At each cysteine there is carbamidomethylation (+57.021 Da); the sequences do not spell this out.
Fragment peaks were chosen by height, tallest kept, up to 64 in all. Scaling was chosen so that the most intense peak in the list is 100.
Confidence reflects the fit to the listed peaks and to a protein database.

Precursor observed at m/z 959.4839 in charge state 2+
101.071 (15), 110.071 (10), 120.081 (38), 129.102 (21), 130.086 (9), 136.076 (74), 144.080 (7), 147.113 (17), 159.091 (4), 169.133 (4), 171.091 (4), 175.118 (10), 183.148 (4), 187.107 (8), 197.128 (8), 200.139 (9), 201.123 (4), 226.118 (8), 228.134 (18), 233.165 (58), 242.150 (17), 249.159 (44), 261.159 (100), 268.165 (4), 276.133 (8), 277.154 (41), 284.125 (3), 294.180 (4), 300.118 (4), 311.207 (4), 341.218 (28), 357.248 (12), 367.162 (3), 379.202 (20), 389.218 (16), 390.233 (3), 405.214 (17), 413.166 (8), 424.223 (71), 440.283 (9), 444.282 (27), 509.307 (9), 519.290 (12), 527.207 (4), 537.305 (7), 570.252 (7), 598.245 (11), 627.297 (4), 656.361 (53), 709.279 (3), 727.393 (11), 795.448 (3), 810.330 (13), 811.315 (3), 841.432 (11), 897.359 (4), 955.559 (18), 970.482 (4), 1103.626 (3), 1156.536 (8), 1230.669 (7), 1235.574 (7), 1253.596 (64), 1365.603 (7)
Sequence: FLYLQPGEENAPDSPIK, probability 99%
Monoisotopic mass: 1916.9520 Da
Cleavages seen: 12 of 16
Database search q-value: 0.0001
Organism: Neurospora crassa
Order not fixed by the main ion series: F1-L2, G7-E8, P12-D13, P15-I16
Identified fragments:
101.071,Imm-Q
120.081,Imm-F
129.102,y1-18
130.086,y1-17
136.076,Imm-Y
147.113,y1
226.118,QP internal
233.165,a2
242.150,LQ internal
249.159,LY-28 internal
261.159,b2
277.154,LY internal
284.125,PGE internal
300.118,PDS internal
357.248,y3
405.214,YLQ internal
413.166,PGEE internal
424.223,b3
444.282,y4
509.307,a4
519.290,b4-18
527.207,PGEEN internal
537.305,b4
598.245,PGEENA internal
627.297,y12^2
656.361,y6
727.393,y7
841.432,y8
970.482,y9
1156.536,y11
1235.574,y12-18
1253.596,y12

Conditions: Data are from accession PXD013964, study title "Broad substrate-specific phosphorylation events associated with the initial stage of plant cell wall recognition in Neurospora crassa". The origin of the sample is Neurospora crassa. The sample: strain: FGSC 2489; genotype: wild type; medium: Vogel's salts, pre-grown on 2% sucrose; treatment: glucomannodextrins; dose: 2 mM; time: 2 minute. For digestion, trypsin was used. Instrument for these spectra: Q Exactive.